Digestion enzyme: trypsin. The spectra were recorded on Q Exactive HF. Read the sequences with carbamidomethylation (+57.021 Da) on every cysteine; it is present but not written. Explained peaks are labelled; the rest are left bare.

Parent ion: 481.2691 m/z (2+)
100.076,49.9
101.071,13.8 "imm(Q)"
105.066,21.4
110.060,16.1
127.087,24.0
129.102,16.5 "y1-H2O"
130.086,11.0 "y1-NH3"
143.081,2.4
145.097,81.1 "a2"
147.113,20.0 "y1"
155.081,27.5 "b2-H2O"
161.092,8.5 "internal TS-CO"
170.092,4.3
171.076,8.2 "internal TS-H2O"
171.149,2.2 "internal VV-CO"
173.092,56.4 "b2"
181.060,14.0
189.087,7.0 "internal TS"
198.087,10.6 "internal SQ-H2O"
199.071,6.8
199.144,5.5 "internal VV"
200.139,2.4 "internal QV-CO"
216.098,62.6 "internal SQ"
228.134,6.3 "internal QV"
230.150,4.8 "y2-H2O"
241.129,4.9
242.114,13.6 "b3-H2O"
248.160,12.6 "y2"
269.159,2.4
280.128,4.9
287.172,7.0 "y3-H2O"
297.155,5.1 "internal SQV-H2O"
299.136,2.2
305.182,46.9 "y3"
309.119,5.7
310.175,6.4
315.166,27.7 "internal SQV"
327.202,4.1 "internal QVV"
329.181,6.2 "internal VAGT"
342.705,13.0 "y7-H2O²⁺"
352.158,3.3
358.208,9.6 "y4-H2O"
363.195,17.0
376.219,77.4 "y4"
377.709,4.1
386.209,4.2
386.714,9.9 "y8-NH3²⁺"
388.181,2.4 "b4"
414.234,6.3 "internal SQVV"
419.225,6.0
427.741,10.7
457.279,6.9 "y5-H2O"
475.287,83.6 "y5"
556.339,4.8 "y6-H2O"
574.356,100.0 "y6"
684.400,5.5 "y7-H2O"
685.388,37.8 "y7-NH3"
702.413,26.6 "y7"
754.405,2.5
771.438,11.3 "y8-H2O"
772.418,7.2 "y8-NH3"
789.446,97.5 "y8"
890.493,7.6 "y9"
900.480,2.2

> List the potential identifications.
  ATSQVVAGTK | very high, 99%

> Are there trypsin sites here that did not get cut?
Missed sites: 0.

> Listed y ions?
y1, y2, y3, y4, y5, y6, y7, y8 and y9.

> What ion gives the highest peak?
At m/z 574.356: y6, corresponding to the last 6 residues (VVAGTK), charge 1+.